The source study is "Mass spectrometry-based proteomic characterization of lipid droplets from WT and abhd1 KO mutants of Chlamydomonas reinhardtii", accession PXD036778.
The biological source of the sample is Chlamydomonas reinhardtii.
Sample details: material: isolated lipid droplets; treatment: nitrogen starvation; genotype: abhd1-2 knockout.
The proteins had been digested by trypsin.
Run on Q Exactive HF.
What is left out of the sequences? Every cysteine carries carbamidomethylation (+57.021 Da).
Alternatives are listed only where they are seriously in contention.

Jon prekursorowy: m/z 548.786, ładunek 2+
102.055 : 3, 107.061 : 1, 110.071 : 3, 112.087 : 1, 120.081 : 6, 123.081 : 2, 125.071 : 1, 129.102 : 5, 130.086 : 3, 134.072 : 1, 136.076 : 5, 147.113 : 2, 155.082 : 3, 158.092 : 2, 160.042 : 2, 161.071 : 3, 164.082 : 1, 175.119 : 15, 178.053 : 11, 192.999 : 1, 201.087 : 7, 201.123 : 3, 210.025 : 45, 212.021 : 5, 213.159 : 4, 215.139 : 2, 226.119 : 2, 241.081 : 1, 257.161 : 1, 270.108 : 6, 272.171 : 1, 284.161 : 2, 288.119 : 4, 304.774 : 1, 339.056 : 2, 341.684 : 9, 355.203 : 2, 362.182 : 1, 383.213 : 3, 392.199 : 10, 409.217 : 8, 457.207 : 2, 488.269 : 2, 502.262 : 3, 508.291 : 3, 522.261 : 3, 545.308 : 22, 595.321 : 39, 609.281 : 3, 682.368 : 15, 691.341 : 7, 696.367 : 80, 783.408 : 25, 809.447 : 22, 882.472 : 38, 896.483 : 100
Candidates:
#1 AESLTSVYAR [firm, 99%]
Mods: none
Calculated mass: 1095.5560 Da
Protein: Fanciful K+ uptake-b family transporter (CHLRE_02g080250v5, A0A2K3E0K3)
Location: 71-80
Precursor neutral mass: 1095.557 Da
Termini: one end was not made by the enzyme
Matched peaks:
175.119: y1+
409.217: y3+
508.291: y4+
595.321: y5+
696.367: y6+
809.447: y7+
896.483: y8+
201.087: b2+
288.119: b3+
158.092: y1-NH3+
392.199: y3-NH3+
270.108: b3-H2O+
201.123: int(SL)
215.139: int(LT)
102.055: imm E
112.087: imm R-NH3
136.076: imm Y